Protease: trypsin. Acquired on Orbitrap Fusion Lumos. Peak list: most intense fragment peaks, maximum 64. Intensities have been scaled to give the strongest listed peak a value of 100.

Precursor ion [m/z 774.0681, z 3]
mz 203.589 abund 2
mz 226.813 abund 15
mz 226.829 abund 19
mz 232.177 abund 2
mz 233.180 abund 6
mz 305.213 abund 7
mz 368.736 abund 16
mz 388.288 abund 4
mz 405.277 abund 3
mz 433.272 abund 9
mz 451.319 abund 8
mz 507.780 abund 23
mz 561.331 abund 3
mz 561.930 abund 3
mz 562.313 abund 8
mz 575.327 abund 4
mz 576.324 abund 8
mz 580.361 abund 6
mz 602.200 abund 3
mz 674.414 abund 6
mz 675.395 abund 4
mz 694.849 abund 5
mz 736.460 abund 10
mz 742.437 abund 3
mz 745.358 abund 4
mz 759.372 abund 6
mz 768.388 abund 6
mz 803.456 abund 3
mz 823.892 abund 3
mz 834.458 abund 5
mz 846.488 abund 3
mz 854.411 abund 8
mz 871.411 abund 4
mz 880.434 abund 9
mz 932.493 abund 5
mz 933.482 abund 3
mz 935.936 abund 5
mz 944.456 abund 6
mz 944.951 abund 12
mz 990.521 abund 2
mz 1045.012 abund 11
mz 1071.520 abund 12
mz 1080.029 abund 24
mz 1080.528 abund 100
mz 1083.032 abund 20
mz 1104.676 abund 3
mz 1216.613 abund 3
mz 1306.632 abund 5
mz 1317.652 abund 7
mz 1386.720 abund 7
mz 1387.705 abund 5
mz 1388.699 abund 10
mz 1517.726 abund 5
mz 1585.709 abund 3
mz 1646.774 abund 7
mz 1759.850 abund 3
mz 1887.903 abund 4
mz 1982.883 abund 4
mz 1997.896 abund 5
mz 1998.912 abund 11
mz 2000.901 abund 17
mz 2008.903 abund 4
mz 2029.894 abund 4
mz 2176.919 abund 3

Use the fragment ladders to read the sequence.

The precursor ion at m/z 774.0681 carries charge 3+, so its neutral mass is 2319.182 Da.

Start at 19.018 (water plus a proton) and follow the y series from the C-terminus:
y1 451.319: +432.301 = K(+304.21)
y2 580.361: +129.042 = E
y3 736.460: +156.099 = R
y? 1216.613: +480.153 = residues not identified by this step
y? 1317.652: +101.039 = T
y? 1388.699: +71.047 = A
y? 1517.726: +129.027 = E
y? 1646.774: +129.048 = E
y? 1759.850: +113.076 = L/I
y? 1887.903: +128.053 = Q
Final y -> MH+: 432.29 = Q with the terminal +304.21

b ladder, starting at 1.007 for a proton, read from the N-terminus:
b1 433.272: +432.265 = Q with the terminal +304.21
b2 561.331: +128.059 = Q
b3 674.414: +113.083 = L/I
b4 803.456: +129.042 = E
b5 932.493: +129.037 = E
b? 1306.632: +374.139 = residues not identified by this step

From b 1306.632, y 1216.613 and the neutral mass: 202.05 = a gap that could be D + S
From b 1306.632, y 736.460 and the neutral mass: 278.11 = a gap that could be D + Y, or F + M

What the steps support is [+304.2071]-QQLEEAT<gap 202.05><gap 278.11>REK[+304.2071]; they leave the rest open. Any L could be I.

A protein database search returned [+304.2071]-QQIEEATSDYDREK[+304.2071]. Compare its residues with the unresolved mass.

Gap 202.05 -> SD (202.059)
Gap 278.11 -> YD (278.090)
The peptide's calculated mass is 2319.184 Da.

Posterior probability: 99%
Assigned peaks: y1 (451.319), y2 (580.361), y3 (736.460), y3^2 (368.736), y5^2 (507.780), y7 (1216.613), y8 (1317.652), y9 (1388.699), y9^2 (694.849), y10 (1517.726), y10^2 (759.372), y11 (1646.774), y11^2 (823.892), y12 (1759.850), y12^2 (880.434), y13 (1887.903), y13^2 (944.456), b1 (433.272), b2 (561.331), b3 (674.414), b4 (803.456), b5 (932.493), b9 (1306.632), y4-NH3 (834.458), y13-NH3^2 (935.936), a1 (405.277), parent-NH3^3 (768.388), intact tag (305.213), y13^2 isotope (944.951)